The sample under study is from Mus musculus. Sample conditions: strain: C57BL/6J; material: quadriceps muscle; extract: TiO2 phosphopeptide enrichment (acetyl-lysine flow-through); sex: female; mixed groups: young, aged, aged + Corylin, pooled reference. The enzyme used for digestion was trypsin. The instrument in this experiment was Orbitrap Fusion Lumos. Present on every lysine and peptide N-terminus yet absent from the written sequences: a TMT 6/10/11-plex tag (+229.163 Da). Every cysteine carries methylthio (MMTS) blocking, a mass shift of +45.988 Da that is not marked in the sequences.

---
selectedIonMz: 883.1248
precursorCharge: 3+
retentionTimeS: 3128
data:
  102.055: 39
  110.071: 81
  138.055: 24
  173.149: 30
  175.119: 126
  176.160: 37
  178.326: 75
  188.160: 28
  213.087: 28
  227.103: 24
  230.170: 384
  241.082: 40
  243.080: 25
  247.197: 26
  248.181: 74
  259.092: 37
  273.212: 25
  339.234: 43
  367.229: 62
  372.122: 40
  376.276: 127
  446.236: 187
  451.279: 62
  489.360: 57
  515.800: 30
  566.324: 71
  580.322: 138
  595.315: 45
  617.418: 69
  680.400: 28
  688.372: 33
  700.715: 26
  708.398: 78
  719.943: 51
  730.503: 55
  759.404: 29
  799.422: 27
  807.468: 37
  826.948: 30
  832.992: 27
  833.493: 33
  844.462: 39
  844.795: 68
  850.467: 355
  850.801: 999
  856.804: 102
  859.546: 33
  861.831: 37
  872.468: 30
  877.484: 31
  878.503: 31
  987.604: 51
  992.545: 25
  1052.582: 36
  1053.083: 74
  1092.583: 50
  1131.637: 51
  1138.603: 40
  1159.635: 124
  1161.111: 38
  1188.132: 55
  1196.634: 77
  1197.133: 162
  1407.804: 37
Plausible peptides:
  HGGGGIVANLS[Phospho]EQSLKDGVDR | 75%
  HGGGGIVANLSEQS[Phospho]LKDGVDR | 15%
Protein match: Protein phosphatase 1 regulatory subunit 7 (Ppp1r7, Q3UM45)
Residues: 35-55
Peak identities, assuming the first:
850.801,precursor-H3PO4³⁺ isotope
230.170,intact tag
850.467,precursor-H3PO4³⁺
446.236,y4
175.119,y1
110.071,H immonium
708.398,b6
1053.083,b17-H3PO4²⁺ isotope
367.229,b1
1188.132,b20-H3PO4²⁺
595.315,b5
339.234,a1
102.055,E immonium
807.468,b7
1052.582,b17-H3PO4²⁺
688.372,y10²⁺
878.503,b8
680.400,a6
992.545,b9